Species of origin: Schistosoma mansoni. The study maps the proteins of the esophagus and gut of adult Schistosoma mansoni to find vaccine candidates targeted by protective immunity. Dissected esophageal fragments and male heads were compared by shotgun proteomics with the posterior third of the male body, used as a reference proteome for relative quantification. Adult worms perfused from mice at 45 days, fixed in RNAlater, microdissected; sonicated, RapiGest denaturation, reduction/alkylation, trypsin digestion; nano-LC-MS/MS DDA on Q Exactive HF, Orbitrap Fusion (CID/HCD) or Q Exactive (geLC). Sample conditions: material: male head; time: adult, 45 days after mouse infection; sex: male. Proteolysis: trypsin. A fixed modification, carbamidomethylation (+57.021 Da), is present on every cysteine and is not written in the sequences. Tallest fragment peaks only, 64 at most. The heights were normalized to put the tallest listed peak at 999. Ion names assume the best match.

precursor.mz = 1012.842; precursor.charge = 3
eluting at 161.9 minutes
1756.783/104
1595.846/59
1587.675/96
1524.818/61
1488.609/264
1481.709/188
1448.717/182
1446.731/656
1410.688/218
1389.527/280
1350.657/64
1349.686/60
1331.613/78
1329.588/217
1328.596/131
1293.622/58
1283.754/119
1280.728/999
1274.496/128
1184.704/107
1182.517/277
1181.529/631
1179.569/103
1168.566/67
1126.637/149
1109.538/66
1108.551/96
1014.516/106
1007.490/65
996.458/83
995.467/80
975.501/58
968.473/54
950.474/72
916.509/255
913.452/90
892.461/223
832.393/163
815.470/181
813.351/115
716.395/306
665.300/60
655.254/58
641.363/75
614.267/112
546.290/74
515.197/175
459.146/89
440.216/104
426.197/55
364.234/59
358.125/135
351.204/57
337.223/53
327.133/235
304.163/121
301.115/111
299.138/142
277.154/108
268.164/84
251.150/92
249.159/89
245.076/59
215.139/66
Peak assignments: y2 +ER (304.163), y4 +IE (546.290), y6 +GI (716.395), y7 +V (815.470), y8 +T (916.509), y10 +PL (1126.637), y12 +PG (1280.728), y14 +N[Deamidated]E (1524.818), y15 +A (1595.846), b2 +LH (251.150), b3 +L (364.234), b7 (832.393), b8 +Y (995.467), b10 +GE (1181.529), b11 +F (1328.596), b15 (1756.783), y5-H2O (641.363), b24-H2O++ (1293.622)
Candidate peptides: {"LHLHDTDYGEFLAN[Deamidated]EPGPLTVGIIEER": 0.75, "LHLHDTDYGEFLANEPGPLTVGIIEER via the M+1 peak": 0.20}
A deamidated peptide is hard to tell from a heavier isotope of the unmodified one.
Protein: V-type proton ATPase subunit (A0A3Q0KI67)
Residues: 50-76
Precursor neutral mass: 3035.504 Da